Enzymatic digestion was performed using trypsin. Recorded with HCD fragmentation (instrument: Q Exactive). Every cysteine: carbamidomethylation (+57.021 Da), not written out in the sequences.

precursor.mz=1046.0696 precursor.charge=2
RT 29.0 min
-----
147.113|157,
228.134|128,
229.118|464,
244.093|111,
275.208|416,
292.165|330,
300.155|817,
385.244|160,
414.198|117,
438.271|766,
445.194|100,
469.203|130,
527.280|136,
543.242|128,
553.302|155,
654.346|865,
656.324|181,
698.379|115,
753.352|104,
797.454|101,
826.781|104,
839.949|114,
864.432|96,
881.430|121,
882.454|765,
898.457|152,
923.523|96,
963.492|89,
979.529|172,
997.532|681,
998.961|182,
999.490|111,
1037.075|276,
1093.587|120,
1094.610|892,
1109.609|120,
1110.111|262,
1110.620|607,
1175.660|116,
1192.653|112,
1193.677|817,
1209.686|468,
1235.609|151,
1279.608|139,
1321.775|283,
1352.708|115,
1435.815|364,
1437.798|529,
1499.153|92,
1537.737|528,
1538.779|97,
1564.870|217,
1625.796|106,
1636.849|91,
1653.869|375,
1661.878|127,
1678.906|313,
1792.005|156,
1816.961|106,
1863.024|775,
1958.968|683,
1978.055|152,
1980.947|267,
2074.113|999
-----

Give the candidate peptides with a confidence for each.
* IDALNENKVLVLDTDYKK (confidence 99%)

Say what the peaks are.
ion	m/z
y_1 +K	147.113
y_2 +K	275.208
y_3 +Y	438.271
y_4 +D	553.302
y_5 +T	654.346
y_7 +LD	882.454
y_9 +LV	1094.610
y_10 +V	1193.677
y_11 +K	1321.775
y_12 +N	1435.815
y_13 +E	1564.870
y_14 +N	1678.906
y_14(2+)	839.949
y_15 +L	1792.005
y_16 +A	1863.024
y_17 +D	1978.055
b_2 +ID	229.118
b_3 +A	300.155
b_5 +LN	527.280
b_6 +E	656.324
b_8 +NK	898.457
b_9 +V	997.532
b_10 +L	1110.620
b_11 +V	1209.686
b_13 +LD	1437.798
b_15 +TD	1653.869
y_10-18	1175.660
y_14-17	1661.878
b_8-17	881.430
b_9-18	979.529
b_10-17	1093.587
b_11-17	1192.653
b_15-17	1636.849
precursor-18(2+)	1037.075
internal LN	228.134
internal NE	244.093
internal YK	292.165
internal DALN	414.198
internal LDTD	445.194

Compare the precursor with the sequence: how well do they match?
The theoretical value, m/z 1046.0702, yields a relative error of -0.6 ppm.

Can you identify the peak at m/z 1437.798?
m/z 1437.798 corresponds to b_13, i.e. the first 13 residues (IDALNENKVLVLD), charge 1+.